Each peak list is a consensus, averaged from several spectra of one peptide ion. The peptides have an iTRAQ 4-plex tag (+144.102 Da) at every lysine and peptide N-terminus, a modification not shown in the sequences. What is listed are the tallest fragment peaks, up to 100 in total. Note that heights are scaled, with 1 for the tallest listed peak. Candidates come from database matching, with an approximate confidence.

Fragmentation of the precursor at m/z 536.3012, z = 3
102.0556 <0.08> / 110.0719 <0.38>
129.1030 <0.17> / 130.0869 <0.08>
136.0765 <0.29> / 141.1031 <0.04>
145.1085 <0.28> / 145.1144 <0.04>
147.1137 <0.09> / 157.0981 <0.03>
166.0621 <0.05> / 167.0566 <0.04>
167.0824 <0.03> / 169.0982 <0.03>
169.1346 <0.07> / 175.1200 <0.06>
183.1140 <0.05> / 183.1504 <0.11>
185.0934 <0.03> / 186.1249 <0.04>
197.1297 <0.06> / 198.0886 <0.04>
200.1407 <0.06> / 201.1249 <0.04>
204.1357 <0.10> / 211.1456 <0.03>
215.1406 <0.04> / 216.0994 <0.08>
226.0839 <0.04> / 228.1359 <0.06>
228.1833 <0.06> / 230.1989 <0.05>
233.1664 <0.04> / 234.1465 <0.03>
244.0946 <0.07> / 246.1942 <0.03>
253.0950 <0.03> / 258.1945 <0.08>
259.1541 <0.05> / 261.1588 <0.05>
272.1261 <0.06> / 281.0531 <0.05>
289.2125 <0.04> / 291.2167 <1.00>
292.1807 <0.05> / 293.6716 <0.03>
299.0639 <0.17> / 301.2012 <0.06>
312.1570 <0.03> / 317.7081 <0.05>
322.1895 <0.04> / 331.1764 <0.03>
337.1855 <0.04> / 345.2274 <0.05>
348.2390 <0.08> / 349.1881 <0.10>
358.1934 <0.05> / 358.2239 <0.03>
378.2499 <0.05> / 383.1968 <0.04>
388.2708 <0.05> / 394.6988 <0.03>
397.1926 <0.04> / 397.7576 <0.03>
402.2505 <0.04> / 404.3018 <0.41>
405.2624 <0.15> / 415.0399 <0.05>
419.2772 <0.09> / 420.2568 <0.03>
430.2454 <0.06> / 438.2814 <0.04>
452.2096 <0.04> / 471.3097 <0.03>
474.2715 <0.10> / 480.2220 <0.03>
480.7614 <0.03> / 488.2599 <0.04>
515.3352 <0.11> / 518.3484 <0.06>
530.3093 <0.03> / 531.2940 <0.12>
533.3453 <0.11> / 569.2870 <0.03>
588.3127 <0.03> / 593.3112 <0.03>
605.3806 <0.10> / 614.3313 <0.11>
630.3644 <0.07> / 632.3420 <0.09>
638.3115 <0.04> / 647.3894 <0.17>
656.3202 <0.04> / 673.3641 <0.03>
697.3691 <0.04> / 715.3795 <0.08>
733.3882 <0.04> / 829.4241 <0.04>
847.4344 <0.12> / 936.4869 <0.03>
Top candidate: ISEGTTNLNEIK
Probability: 99%
Chemical formula: C63[13C]6H119N17[15N]2O24
Theoretical neutral mass: 1605.8817 Da
Share of listed intensity explained: 40%
Bond coverage: 11 of 11
Source protein: Structural maintenance of chromosomes protein 3 homolog (PFD0685c, Q8I1U7)
Location: 457-468
Species: Plasmodium falciparum
Residues the ladder does not order: none
Peaks accounted for: 102.0556: E immonium | 145.1085: tag ion | 230.1989: a1 | 258.1945: b1 | 291.2167: y1 | 345.2274: b2 | 404.3018: y2 | 474.2715: b3 | 515.3352: y3-18 | 531.2940: b4 | 533.3453: y3 | 614.3313: b5-18 | 630.3644: y4-17 | 632.3420: b5 | 647.3894: y4 | 715.3795: b6-18 | 733.3882: b6 | 829.4241: b7-18 | 847.4344: b7

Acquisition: The sample originates from Plasmodium falciparum. The data were collected using HCD fragmentation.